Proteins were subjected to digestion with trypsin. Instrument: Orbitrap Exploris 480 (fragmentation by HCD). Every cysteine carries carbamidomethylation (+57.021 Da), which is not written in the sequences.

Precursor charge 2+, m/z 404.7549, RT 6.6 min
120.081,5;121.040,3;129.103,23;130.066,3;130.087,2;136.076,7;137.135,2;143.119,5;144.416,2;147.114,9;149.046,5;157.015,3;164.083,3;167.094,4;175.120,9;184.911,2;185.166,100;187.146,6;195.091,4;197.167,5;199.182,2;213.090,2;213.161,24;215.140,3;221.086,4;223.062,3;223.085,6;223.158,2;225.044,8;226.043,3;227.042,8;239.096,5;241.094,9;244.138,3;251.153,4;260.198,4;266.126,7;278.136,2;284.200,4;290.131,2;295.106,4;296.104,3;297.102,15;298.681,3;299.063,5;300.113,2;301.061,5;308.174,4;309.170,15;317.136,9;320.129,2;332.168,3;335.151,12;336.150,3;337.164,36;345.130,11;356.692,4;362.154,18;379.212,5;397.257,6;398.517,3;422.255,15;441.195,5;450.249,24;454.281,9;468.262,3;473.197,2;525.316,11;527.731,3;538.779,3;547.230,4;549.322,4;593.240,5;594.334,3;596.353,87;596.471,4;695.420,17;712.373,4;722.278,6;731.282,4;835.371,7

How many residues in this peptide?
8 residues.

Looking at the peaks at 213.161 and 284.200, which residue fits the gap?
A difference of 71.039 is observed; it matches alanine (A), residue mass 71.037.

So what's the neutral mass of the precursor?
In daltons, 807.495, from (m/z − 1.00728) × 2.

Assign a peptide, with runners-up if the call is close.
LVAAGHIK, probability 99%

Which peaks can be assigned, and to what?
y1 at 147.114 | y2 at 260.198 | y3 at 397.257 | y4 at 454.281 | y5 at 525.316 | y6 at 596.353 | y6^2+ at 298.681 | y7 at 695.420 | b2 at 213.161 | b3 at 284.200 | b6 at 549.322 | y1-H2O at 129.103 | y1-NH3 at 130.087 | a2 at 185.166 | internal-GH-CO at 167.094 | internal-GH at 195.091 | internal-HI-CO at 223.158 | internal-HI at 251.153 | internal-AGH at 266.126 | internal-GHI at 308.174 | internal-AAGH at 337.164 | internal-AGHI at 379.212

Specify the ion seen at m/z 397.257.
mz=397.257; ion=y3; description=the last 3 residues (HIK), charge 1+

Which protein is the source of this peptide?
Small ribosomal subunit protein uS5x (RPS2C, P49688), residues 63 to 70; it is shared, with other genes numbering 1.

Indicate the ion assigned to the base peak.
The peak at m/z 185.166 is a2: the first 2 residues (LV), charge 1+, minus CO.

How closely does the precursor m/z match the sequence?
Error -1.8 ppm vs. calculated m/z 404.7556.